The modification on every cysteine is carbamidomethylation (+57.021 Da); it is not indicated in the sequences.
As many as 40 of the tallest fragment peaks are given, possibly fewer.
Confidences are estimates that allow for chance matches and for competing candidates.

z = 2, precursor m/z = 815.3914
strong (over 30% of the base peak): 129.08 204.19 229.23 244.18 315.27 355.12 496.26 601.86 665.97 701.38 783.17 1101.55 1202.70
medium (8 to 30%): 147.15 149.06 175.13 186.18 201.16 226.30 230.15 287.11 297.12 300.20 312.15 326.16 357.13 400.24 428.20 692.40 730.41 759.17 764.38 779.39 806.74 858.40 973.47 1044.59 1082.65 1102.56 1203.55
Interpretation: LDAGATGADKSFYEGK (99%)
Modified residues: none; Elemental formula: C71H108N18O26; Precursor error: +0.0 ppm; Intensity explained: 67%; Backbone bonds with an ion: 13 of 15; Protein: Broad-specificity linear acyl-CoA dehydrogenase FadE5 (fadE5, Q3L887); Taxon: Mycolicibacterium smegmatis; Measured neutral mass: 1628.768 Da; Order taken from the database: S11-F12, Y13-E14
Fragment assignments: 147.15: y1, 204.19: y2, 496.26: y4, 730.41: y6, 858.40: y7, 973.47: y8, 1044.59: y9, 1101.55: y10, 1202.70: y11, 601.86: y11++, 665.97: y13++, 701.38: y14++, 759.17: y15++, 229.23: b2, 300.20: b3, 357.13: b4, 428.20: b5, 129.08: y1-H2O, 186.18: y2-H2O, 692.40: y14-H2O++, 201.16: a2, 400.24: a5, 806.74: prec-H2O++, 1102.56: y10 isotope, 1203.55: y11 isotope

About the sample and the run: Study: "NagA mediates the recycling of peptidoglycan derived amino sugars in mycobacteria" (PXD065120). This sample is of Mycolicibacterium smegmatis origin. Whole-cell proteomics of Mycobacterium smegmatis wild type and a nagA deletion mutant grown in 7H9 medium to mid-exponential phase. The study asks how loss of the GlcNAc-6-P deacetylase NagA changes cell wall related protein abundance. The sample: material: whole cells; medium: Middlebrook 7H9; time: mid-exponential phase (OD600 0.8); genotype: wild type. Proteins were cut into peptides with trypsin. MS used: Orbitrap Fusion. Fragment masses are of low resolution, good to about 0.5 m/z.